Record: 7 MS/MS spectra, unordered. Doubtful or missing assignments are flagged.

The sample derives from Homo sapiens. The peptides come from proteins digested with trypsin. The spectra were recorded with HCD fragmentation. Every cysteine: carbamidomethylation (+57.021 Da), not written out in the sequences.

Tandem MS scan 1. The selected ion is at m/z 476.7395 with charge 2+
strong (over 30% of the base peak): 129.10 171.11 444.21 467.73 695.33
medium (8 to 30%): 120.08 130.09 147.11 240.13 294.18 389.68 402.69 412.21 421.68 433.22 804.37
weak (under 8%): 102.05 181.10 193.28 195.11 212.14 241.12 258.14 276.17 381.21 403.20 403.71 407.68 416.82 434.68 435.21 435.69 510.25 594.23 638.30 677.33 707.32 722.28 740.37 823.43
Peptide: (+42.01)-SKGQESFK (prob. 0.99)
Chemical formula: C41H65N11O15; Calculated monoisotopic mass: 951.4662 Da; Organism: Homo sapiens; Precursor neutral mass: 951.464 Da
Annotated peaks: 147.11 -> y(1), 294.18 -> y(2), 381.21 -> y(3), 510.25 -> y(4), 695.33 -> y(6), 823.43 -> y(7), 258.14 -> b(2), 129.10 -> y(1)-H2O, 130.09 -> y(1)-NH3, 276.17 -> y(2)-H2O, 677.33 -> y(6)-H2O, 403.71 -> y(7)-NH3++, 240.13 -> b(2)-H2O, 241.12 -> b(2)-NH3, 102.05 -> a(1), 467.73 -> prec-H2O++, 120.08 -> Imm-F

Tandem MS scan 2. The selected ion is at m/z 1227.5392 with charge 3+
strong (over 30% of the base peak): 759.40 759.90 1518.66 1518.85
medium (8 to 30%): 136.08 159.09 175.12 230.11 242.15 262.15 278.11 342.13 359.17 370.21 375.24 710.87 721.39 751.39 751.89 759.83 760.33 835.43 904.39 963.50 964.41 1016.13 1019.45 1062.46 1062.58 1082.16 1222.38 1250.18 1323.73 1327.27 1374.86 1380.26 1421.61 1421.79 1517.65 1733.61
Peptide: GGYYYYHNLETQEGGWDEPPN(+0.98)FVQNSMQLSR (prob. 0.10); alternatively GGYYYYHNLETQEGGWDEPPNFVQN(+0.98)SMQLSR (prob. 0.10); alternatively GGYYYYHNLETQEGGWDEPPNFVQ(+0.98)NSMQLSR (prob. 0.10); alternatively GGYYYYHN(+0.98)LETQEGGWDEPPNFVQNSMQLSR (prob. 0.10)
Precursor neutral mass: 3679.596 Da
Annotated peaks (best match): 175.12 -> y(1), 262.15 -> y(2), 375.24 -> y(3), 278.11 -> b(3), 136.08 -> Imm-Y, 159.09 -> Imm-W

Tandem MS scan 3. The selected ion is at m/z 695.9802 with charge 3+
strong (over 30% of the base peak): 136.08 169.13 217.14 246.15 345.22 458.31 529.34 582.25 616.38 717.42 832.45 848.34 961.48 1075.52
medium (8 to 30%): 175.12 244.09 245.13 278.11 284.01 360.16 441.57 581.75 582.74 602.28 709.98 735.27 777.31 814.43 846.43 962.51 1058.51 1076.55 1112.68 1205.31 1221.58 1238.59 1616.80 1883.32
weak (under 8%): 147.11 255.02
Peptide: IMDSSQN(+0.98)AYNEDTSALVAR (prob. 0.50); alternatively IMDSSQ(+0.98)NAYNEDTSALVAR (prob. 0.45)
Organism: Homo sapiens; Precursor neutral mass: 2084.919 Da
Annotated peaks (best match): 175.12 -> y(1), 246.15 -> y(2), 345.22 -> y(3), 458.31 -> y(4), 529.34 -> y(5), 616.38 -> y(6), 717.42 -> y(7), 832.45 -> y(8), 961.48 -> y(9), 1075.52 -> y(10), 1238.59 -> y(11), 245.13 -> b(2), 360.16 -> b(3), 777.31 -> b(7), 848.34 -> b(8), 814.43 -> y(8)-H2O, 1058.51 -> y(10)-NH3, 1221.58 -> y(11)-NH3, 217.14 -> a(2), 244.09 -> int QN(+0.98), 278.11 -> int YN, 136.08 -> Imm-Y

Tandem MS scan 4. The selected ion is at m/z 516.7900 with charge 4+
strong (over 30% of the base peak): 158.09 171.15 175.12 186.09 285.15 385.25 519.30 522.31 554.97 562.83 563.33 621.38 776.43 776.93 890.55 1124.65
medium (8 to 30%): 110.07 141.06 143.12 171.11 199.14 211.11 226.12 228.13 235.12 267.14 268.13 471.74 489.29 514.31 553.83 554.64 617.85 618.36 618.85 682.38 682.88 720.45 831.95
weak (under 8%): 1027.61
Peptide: NAVVQGLEQPHGLVVHPLR at M+1 (prob. 0.85)
Chemical formula: C92H151N29O25; Calculated monoisotopic mass: 2062.1436 Da; Organism: Homo sapiens; Precursor neutral mass: 2063.131 Da (M+1 peak)
Annotated peaks: 175.12 -> y(1), 385.25 -> y(3), 522.31 -> y(4), 621.38 -> y(5), 720.45 -> y(6), 890.55 -> y(8), 1027.61 -> y(9), 514.31 -> y(9)++, 1124.65 -> y(10), 562.83 -> y(10)++, 776.43 -> y(14)++, 186.09 -> b(2), 285.15 -> b(3), 682.38 -> b(7), 831.95 -> y(15)-NH3++, 267.14 -> b(3)-H2O, 268.13 -> b(3)-NH3, 158.09 -> a(2), 143.12 -> int AV-CO, 171.11 -> int AV, 171.15 -> int VV-CO, 199.14 -> int VV, 226.12 -> int QP, 228.13 -> int VQ, 235.12 -> int PH, 110.07 -> Imm-H, 563.33 -> y(10)++ isotope, 776.93 -> y(14)++ isotope

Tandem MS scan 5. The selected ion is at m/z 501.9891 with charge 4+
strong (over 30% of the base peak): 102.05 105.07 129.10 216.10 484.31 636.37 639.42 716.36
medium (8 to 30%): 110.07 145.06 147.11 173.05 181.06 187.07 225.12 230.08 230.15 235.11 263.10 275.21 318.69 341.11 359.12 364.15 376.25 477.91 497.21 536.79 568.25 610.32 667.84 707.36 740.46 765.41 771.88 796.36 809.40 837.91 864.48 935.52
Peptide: SQN(+0.98)GGEPDFHAVEPYTKK (prob. 0.90); alternatively SQNGGEPDFHAVEPYTKK at M+1 (prob. 0.05)
Chemical formula: C88H129N23O31; Calculated monoisotopic mass: 2003.9225 Da; Organism: Homo sapiens; Precursor neutral mass: 2003.927 Da
Annotated peaks (best match): 147.11 -> y(1), 275.21 -> y(2), 376.25 -> y(3), 636.37 -> y(5), 318.69 -> y(5)++, 765.41 -> y(6), 864.48 -> y(7), 935.52 -> y(8), 536.79 -> y(9)++, 610.32 -> y(10)++, 667.84 -> y(11)++, 716.36 -> y(12)++, 477.91 -> y(12)+++, 809.40 -> y(14)++, 837.91 -> y(15)++, 216.10 -> b(2), 129.10 -> y(1)-H2O, 707.36 -> y(12)-H2O++, 771.88 -> y(13)-H2O++, 145.06 -> int N(+0.98)G-CO, 173.05 -> int N(+0.98)G, 187.07 -> int GE, 230.08 -> int N(+0.98)GG, 230.15 -> int TK, 235.11 -> int DF-CO, 263.10 -> int DF, 359.12 -> int N(+0.98)GGE, 497.21 -> int PDFH, 568.25 -> int PDFHA, 102.05 -> Imm-E, 110.07 -> Imm-H

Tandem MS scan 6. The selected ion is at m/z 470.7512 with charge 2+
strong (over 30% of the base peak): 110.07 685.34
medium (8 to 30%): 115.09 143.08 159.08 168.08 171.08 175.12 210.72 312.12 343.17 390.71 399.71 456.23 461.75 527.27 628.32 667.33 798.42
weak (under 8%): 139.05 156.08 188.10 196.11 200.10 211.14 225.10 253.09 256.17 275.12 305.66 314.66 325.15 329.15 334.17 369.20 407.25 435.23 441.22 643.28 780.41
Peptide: AALGTASGHR (prob. 0.99)
Chemical formula: C38H65N15O13; Calculated monoisotopic mass: 939.4886 Da; Organism: Homo sapiens; Precursor neutral mass: 939.488 Da
Annotated peaks: 175.12 -> y(1), 369.20 -> y(3), 456.23 -> y(4), 527.27 -> y(5), 628.32 -> y(6), 314.66 -> y(6)++, 685.34 -> y(7), 343.17 -> y(7)++, 798.42 -> y(8), 399.71 -> y(8)++, 435.23 -> y(9)++, 143.08 -> b(2), 256.17 -> b(3), 305.66 -> y(6)-H2O++, 667.33 -> y(7)-H2O, 334.17 -> y(7)-H2O++, 780.41 -> y(8)-H2O, 390.71 -> y(8)-H2O++, 115.09 -> a(2), 461.75 -> prec-H2O++, 159.08 -> int GT, 110.07 -> Imm-H

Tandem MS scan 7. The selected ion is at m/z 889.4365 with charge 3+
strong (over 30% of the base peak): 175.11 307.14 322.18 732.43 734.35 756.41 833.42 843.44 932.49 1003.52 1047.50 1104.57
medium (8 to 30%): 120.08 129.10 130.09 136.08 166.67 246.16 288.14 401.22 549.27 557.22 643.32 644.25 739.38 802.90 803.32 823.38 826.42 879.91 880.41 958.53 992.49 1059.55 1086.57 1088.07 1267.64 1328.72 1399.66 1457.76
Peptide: (+43.01)-LMLQNISPSDAGEYTAVVGQLECK (prob. 0.99)
Chemical formula: C113H184N30O40S2; Calculated monoisotopic mass: 2665.2728 Da; Organism: Homo sapiens; Precursor neutral mass: 2665.288 Da
Annotated peaks: 307.14 -> y(2), 549.27 -> y(4), 734.35 -> y(6), 833.42 -> y(7), 932.49 -> y(8), 1003.52 -> y(9), 1104.57 -> y(10), 1267.64 -> y(11), 288.14 -> b(2), 401.22 -> b(3), 643.32 -> b(5), 756.41 -> b(6), 843.44 -> b(7), 1399.66 -> b(13), 130.09 -> y(1)-NH3, 1086.57 -> y(10)-H2O, 739.38 -> b(6)-NH3, 826.42 -> b(7)-NH3, 129.10 -> a(1), 557.22 -> int PSDAGE, 136.08 -> Imm-Y